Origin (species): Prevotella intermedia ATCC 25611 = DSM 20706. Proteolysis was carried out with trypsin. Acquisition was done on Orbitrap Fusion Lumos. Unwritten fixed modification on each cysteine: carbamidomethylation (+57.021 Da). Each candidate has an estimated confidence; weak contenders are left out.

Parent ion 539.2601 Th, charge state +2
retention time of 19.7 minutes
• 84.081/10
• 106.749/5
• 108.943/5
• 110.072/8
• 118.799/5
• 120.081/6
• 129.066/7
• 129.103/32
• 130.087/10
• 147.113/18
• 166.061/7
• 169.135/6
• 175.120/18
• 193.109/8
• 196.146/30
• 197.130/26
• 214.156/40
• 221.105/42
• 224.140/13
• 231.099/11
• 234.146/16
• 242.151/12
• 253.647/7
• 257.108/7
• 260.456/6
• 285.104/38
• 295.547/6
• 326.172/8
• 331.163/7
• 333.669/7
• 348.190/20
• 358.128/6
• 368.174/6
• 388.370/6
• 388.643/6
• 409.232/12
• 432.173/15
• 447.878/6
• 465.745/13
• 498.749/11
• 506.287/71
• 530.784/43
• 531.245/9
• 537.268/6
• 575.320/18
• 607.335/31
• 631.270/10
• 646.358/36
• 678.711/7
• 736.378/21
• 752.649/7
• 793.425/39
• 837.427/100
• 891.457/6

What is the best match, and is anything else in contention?
M(+15.99)HFAGAVNSK [confident]

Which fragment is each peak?
* 84.081 = immonium K-NH3
* 110.072 = immonium H
* 120.081 = immonium F
* 129.103 = y1-H2O
* 130.087 = y1-NH3
* 147.113 = y1
* 221.105 = b2-CH4SO
* 234.146 = y2
* 257.108 = a2
* 285.104 = b2
* 331.163 = y3-NH3
* 348.190 = y3
* 368.174 = b3-CH4SO
* 432.173 = b3
* 465.745 = y9++
* 575.320 = y6
* 631.270 = b6
* 646.358 = y7
* 793.425 = y8
Further peaks fit a co-eluting peptide: QITETPPHR, charge 2, m/z 539.78; its peaks: y1 175.120, b2 242.151, y3 409.232, y4 506.287, y5 607.335, y6 736.378, y7 837.427